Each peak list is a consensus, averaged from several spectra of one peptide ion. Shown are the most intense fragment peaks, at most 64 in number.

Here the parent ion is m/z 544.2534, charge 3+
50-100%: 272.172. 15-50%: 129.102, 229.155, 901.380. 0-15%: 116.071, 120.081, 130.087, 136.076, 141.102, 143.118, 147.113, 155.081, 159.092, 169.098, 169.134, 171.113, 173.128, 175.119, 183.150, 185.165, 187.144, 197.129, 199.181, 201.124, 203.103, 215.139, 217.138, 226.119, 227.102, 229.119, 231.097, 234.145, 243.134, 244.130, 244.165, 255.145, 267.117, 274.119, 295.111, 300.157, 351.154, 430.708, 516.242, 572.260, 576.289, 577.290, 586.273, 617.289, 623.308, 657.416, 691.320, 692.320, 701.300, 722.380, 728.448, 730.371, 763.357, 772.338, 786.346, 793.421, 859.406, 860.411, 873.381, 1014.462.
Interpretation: DWRNEAELTEDPR, probability 99%
Modified residues: none; Molecular formula: C68H103N21O26; Order not shown by the fragments: D1-N4, E10-D11
Fragment assignments: imm W at 159.092; y(1) at 175.119; internal LT-CO at 187.144; internal LT-H2O at 197.129; internal TE-CO at 203.103; internal LT at 215.139; internal TE at 231.097; internal EL at 243.134; y(2)-NH3 at 255.145; y(2) at 272.172; a(2) at 274.119; b(5) 2+ at 351.154; y(4) at 516.242; b(4) at 572.260; internal WRNE at 586.273; y(5) at 617.289; b(5) at 701.300; y(6) at 730.371; b(6) at 772.338; a(7) at 873.381; b(7) at 901.380; b(8) at 1014.462

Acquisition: In terms of species, the sample is from Escherichia coli. The experiment used HCD for fragmentation.